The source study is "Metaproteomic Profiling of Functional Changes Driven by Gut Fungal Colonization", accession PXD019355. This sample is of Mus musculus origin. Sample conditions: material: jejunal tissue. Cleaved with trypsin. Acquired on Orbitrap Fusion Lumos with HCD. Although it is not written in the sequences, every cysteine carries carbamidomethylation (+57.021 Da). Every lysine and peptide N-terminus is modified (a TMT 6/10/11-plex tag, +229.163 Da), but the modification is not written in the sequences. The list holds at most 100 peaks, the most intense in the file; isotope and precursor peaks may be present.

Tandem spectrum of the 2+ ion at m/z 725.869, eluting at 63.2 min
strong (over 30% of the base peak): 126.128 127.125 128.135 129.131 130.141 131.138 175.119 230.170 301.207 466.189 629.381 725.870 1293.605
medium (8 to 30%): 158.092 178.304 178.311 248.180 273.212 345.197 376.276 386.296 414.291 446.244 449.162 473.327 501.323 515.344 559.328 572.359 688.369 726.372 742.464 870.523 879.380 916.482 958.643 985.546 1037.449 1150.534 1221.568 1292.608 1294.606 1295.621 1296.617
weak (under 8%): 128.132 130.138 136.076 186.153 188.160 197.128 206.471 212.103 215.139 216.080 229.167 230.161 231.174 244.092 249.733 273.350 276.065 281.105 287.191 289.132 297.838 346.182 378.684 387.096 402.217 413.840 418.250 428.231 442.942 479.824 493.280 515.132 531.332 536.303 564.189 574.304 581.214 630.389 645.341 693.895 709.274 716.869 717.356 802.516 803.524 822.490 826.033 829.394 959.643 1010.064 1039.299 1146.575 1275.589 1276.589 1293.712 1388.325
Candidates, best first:
1. ALSAGLQDCMR, 0.99
Formula: C56[13C]4H104N17[15N]O19S2
Theoretical neutral mass: 1449.7271 Da
Cleavages seen: 9 of 10
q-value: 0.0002
Neutral mass: 1449.723 Da
Cleavage: one end was not made by the enzyme
Marked peaks:
* 126.128 = tag reporter
* 127.125 = tag reporter
* 128.132 = tag reporter
* 128.135 = tag reporter
* 129.131 = tag reporter
* 130.138 = tag reporter
* 130.141 = tag reporter
* 131.138 = tag reporter
* 158.092 = y1-NH3
* 175.119 = y1
* 230.170 = whole tag
* 231.174 = whole tag isotope
* 273.212 = a1
* 289.132 = y2-NH3
* 301.207 = b1
* 386.296 = a2
* 414.291 = b2
* 449.162 = y3-NH3
* 466.189 = y3
* 473.327 = a3
* 501.323 = b3
* 564.189 = y4-NH3
* 572.359 = b4
* 581.214 = y4
* 629.381 = b5
* 630.389 = b5 isotope
* 709.274 = y5
* 716.869 = p-H2O^2+
* 717.356 = p-NH3^2+
* 725.870 = p^2+
* 726.372 = p^2+ isotope
* 742.464 = b6
* 870.523 = b7
* 879.380 = y7
* 985.546 = b8
* 1037.449 = y9
* 1150.534 = y10